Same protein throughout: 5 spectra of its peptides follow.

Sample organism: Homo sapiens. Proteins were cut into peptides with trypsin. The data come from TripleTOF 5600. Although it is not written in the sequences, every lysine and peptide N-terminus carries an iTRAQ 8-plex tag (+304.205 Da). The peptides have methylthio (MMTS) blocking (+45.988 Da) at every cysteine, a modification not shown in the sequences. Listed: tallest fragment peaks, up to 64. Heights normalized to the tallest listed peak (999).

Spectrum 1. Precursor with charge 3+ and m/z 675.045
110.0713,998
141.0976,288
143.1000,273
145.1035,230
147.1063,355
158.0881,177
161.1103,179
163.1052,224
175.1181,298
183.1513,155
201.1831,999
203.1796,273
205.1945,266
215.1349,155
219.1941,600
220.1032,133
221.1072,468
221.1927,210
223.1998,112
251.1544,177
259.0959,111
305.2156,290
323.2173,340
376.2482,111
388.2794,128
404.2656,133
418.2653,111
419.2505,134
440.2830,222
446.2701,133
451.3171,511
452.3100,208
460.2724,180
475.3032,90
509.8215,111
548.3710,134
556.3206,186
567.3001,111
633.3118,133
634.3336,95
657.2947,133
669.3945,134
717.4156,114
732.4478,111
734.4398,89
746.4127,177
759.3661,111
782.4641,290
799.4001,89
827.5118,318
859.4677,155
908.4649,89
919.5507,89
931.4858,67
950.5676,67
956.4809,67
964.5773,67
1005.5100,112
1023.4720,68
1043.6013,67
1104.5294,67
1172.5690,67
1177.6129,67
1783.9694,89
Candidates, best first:
1. NHLLHVFDEYK (99%)
Peak assignments:
110.0713: imm(H)
419.2505: b1
451.3171: y1
460.2724: b5^2
556.3206: b2
669.3945: b3
919.5507: b5
1005.5100: y5

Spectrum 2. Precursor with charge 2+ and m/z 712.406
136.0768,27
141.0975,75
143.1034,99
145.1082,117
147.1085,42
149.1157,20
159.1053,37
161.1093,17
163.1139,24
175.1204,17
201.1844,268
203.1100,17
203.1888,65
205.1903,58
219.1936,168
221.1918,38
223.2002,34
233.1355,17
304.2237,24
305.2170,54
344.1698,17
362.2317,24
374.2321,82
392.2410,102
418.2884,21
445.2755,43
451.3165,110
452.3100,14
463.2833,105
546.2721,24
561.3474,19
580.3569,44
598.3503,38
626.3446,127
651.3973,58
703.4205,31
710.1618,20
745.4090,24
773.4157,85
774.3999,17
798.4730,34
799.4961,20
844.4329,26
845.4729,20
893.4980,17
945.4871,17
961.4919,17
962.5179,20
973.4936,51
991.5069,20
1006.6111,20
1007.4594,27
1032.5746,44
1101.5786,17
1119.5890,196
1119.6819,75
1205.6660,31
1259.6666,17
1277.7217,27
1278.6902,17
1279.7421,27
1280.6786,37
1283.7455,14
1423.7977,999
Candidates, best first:
1. SAYFAEK (99%)
Peak assignments:
136.0768: imm(Y)
392.2410: b1
445.2755: b2-H2O
451.3165: y1
463.2833: b2
580.3569: y2
598.3503: a3
626.3446: b3
651.3973: y3
773.4157: b4
798.4730: y4
973.4936: b6
1032.5746: y6
1423.7977: precursor

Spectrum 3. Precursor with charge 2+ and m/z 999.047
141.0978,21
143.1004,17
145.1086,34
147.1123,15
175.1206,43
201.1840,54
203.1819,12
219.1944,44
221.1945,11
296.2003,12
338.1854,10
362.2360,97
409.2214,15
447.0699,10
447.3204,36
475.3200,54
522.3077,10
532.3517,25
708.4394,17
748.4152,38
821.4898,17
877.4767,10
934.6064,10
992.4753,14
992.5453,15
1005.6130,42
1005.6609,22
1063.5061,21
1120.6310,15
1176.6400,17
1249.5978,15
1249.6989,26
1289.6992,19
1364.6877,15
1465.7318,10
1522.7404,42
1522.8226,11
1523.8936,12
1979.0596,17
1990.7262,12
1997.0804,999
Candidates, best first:
1. GLGTDEDAIISVLAYR (99%)
Peak assignments:
175.1206: y1
338.1854: y2
362.2360: b1
409.2214: y3
447.3204: a2
475.3200: b2
522.3077: y4
748.4152: b5
821.4898: y7
992.4753: b7
1005.6130: y9
1063.5061: b8
1120.6310: y10
1249.6989: y11
1289.6992: b10
1364.6877: y12
1465.7318: y13
1997.0804: precursor

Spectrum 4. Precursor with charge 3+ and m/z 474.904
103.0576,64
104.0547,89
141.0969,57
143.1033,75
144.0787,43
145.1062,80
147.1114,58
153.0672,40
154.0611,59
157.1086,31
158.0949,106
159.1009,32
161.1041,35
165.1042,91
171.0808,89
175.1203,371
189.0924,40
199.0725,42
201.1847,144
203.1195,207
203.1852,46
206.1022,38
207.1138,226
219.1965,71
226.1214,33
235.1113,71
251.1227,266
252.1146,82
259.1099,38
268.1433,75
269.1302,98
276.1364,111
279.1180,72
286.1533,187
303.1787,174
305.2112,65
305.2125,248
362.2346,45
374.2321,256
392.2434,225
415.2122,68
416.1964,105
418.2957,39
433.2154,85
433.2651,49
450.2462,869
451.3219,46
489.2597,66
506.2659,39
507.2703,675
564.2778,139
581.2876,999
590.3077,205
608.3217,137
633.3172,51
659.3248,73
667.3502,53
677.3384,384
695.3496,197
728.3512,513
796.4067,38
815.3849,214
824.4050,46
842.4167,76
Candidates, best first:
1. SDTSFMFQR (99%)
Peak assignments:
104.0547: imm(M)
157.1086: y1-H2O
158.0949: y1-NH3
175.1203: y1
251.1227: int. FM-CO
279.1180: int. FM
286.1533: y2-NH3
303.1787: y2
305.2125: whole tag
392.2434: b1
433.2154: y3-NH3
450.2462: y3
489.2597: b2-H2O
507.2703: b2
581.2876: y4
590.3077: b3-H2O
608.3217: b3
667.3502: a4
677.3384: b4-H2O
695.3496: b4
728.3512: y5
815.3849: y6
824.4050: b5-H2O
842.4167: b5

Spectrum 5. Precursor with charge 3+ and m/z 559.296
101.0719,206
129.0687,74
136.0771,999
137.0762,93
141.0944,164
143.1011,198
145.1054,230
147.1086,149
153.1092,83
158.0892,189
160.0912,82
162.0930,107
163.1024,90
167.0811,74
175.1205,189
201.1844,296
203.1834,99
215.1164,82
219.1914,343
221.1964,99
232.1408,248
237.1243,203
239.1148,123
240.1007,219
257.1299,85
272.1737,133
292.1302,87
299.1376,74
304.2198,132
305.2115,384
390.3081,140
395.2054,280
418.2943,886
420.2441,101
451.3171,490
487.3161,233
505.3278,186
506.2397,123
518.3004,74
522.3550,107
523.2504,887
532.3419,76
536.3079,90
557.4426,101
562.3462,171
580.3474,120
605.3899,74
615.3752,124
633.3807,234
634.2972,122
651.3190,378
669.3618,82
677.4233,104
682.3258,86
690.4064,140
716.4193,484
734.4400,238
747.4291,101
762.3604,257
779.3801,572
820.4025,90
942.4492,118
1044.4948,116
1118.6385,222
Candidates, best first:
1. ISQTYQQQYGR (99%)
Peak assignments:
101.0719: imm(Q)
136.0771: imm(Y)
175.1205: y1
215.1164: y2-NH3
232.1408: y2
292.1302: int. YQ
305.2115: whole tag
390.3081: a1
395.2054: y3
418.2943: b1
487.3161: b2-H2O
505.3278: b2
506.2397: y4-NH3
605.3899: a3
615.3752: b3-H2O
633.3807: b3
634.2972: y5-NH3
651.3190: y5
716.4193: b4-H2O
734.4400: b4
762.3604: y6-NH3
779.3801: y6
942.4492: y7

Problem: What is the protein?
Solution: Annexin A4 (ANXA4, P09525).

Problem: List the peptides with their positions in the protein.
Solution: GLGTDEDAIISVLAYR (29-44), ISQTYQQQYGR (124-134), SDTSFMFQR (142-150), NHLLHVFDEYK (203-213), SAYFAEK (247-253).

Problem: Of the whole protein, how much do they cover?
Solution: They cover 17% of the protein, 54 of its 319 residues.